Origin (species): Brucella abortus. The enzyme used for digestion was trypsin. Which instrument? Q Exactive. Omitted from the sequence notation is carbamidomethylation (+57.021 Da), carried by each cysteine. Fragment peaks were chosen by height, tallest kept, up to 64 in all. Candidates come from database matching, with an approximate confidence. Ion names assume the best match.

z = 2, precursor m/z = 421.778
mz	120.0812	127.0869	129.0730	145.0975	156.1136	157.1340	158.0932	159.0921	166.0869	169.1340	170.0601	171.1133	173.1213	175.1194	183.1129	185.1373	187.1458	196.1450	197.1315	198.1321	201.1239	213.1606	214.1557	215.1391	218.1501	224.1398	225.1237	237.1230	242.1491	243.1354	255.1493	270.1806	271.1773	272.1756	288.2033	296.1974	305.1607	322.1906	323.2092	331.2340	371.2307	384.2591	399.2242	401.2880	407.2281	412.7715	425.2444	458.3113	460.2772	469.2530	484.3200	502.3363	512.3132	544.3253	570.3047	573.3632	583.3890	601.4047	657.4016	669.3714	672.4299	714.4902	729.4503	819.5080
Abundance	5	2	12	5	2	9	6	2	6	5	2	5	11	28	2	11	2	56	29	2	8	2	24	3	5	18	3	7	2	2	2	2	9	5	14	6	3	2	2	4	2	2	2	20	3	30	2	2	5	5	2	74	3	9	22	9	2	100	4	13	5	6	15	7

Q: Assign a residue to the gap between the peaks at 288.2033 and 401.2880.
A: Subtraction gives 113.0847, which matches the residue mass of leucine or isoleucine (L/I) (113.0841).

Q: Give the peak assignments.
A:
| m/z | ion |
|---|---|
| 175.1194 | y1 |
| 288.2033 | y2 |
| 401.2880 | y3 |
| 502.3363 | y4 |
| 601.4047 | y5 |
| 714.4902 | y6 |
| 242.1491 | b2 |
| 158.0932 | y1-NH3 |
| 271.1773 | y2-NH3 |
| 384.2591 | y3-NH3 |
| 583.3890 | y5-H2O |
| 224.1398 | b2-H2O |
| 225.1237 | b2-NH3 |
| 323.2092 | b3-H2O |
| 425.2444 | b4-NH3 |
| 214.1557 | a2 |
| 412.7715 | prec-H2O²⁺ |
| 183.1129 | internal VT-H2O |
| 187.1458 | internal TL-CO |
| 201.1239 | internal VT |
| 213.1606 | internal IV |
| 215.1391 | internal TL |

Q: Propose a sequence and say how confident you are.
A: QIVTLLR [almost certain, 99%]

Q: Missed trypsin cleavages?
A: It has none.